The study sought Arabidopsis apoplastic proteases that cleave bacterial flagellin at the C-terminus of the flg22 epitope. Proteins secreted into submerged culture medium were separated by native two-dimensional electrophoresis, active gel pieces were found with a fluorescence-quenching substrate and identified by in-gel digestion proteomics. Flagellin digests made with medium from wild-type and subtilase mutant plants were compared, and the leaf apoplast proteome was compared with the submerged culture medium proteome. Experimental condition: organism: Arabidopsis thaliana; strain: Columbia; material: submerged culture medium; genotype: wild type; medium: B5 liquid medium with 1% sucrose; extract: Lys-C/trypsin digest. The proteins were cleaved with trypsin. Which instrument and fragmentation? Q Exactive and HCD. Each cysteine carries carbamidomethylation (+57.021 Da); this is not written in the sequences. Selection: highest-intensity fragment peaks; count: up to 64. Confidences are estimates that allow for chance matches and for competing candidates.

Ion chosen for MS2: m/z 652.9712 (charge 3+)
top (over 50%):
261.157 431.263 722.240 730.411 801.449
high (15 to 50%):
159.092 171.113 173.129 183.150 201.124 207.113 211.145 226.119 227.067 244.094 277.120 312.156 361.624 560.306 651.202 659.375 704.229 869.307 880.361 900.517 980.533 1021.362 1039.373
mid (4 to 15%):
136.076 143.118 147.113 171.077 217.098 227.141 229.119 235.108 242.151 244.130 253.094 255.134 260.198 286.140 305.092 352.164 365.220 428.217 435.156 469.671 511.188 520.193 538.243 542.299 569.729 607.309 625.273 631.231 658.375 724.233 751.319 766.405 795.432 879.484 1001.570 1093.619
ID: CGSCWAFSTVAAVEGINK
Reliability: 0.99
Formula: C84H129N23O27S2 | Error: +2.5 ppm | Explained intensity: 60% | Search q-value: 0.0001 | Measured neutral mass: 1955.892 Da | Order taken from the database: C1-S3, C4-W5, G15-I16
What each peak is:
ion	m/z
int. VA-CO	143.118
y1	147.113
imm. W	159.092
int. VA	171.113
int. TV-CO	173.129
int. TV	201.124
int. FS-CO	207.113
int. FS-H2O	217.098
int. VE	229.119
int. FS	235.108
int. VAA	242.151
y2-NH3	244.130
y2	261.157
int. VEG	286.140
b3	305.092
y4	431.263
y5-H2O	542.299
y5	560.306
b5	651.202
y6	659.375
b6-H2O	704.229
b6	722.240
y7	730.411
y8	801.449
b7	869.307
y9	900.517
y10	1001.570
b9-H2O	1039.373
Another precursor seems to contribute: IPLTLIYDDIK (2+), giving b2 211.145, y2 260.198, y6 766.405, y7 879.484, y8 980.533, y9 1093.619